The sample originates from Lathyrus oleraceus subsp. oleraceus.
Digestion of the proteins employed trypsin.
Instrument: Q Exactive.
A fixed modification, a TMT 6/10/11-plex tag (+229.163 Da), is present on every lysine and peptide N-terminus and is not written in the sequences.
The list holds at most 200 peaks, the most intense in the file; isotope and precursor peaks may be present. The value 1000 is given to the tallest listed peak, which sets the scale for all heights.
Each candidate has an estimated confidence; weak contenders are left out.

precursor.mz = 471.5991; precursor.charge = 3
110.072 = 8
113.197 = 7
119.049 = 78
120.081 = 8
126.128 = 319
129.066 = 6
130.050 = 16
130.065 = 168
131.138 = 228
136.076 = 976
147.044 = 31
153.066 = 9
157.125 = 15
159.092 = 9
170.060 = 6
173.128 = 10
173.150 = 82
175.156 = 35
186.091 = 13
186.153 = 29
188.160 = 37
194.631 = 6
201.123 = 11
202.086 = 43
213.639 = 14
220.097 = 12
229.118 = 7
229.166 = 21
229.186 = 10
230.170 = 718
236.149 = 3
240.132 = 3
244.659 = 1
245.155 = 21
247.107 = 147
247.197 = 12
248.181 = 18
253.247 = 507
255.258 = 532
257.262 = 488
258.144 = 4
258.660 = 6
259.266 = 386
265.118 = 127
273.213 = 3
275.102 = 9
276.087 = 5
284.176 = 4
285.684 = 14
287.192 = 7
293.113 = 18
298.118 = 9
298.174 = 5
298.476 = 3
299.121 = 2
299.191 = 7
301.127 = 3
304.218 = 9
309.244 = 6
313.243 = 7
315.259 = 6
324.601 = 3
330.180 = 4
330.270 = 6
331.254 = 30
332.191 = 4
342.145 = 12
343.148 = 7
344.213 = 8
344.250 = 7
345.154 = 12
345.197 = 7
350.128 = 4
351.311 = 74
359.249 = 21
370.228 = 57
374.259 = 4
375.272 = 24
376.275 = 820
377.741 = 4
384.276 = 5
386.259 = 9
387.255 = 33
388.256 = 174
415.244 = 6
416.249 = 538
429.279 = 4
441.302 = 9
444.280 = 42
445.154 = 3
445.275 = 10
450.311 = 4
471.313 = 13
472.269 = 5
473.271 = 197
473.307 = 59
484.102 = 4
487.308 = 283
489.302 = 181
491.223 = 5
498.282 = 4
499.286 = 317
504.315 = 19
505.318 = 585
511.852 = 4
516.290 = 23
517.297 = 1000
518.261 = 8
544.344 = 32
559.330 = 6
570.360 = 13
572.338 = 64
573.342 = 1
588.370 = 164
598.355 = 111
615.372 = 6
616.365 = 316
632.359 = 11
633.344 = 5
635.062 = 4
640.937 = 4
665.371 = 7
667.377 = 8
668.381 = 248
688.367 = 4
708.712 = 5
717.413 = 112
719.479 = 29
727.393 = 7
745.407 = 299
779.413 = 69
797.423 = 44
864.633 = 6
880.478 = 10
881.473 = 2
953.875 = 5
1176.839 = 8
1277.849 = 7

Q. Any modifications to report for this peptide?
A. No reportable modification.

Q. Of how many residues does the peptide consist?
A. A total of 7 residues.

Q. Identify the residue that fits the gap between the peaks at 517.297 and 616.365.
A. The difference is 99.068, which corresponds to valine (V), residue mass 99.068.

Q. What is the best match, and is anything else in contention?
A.
1. WTVEYEK	0.99

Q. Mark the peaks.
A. b2 (517.297), immonium Y (136.076), y1 (376.275), whole tag (230.170), y2 (505.318), b1 (416.249), reporter (126.128), b2-H2O (499.286), b3 (616.365), b4 (745.407), y2-H2O (487.308), y3 (668.381), reporter (131.138), a2 (489.302), a1 (388.256), a3 (588.370), int EY-CO (265.118), a4 (717.413), b3-H2O (598.355), y4-H2O (779.413), y4 (797.423), y1-NH3 (359.249), int EY (293.113), int TV (201.123), int TV-CO (173.128), immonium W (159.092), int EY-H2O (275.102), b4-H2O (727.393), int VE (229.118)

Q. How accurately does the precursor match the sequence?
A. The m/z should be 471.5990 in theory, so the error is +0.1 ppm.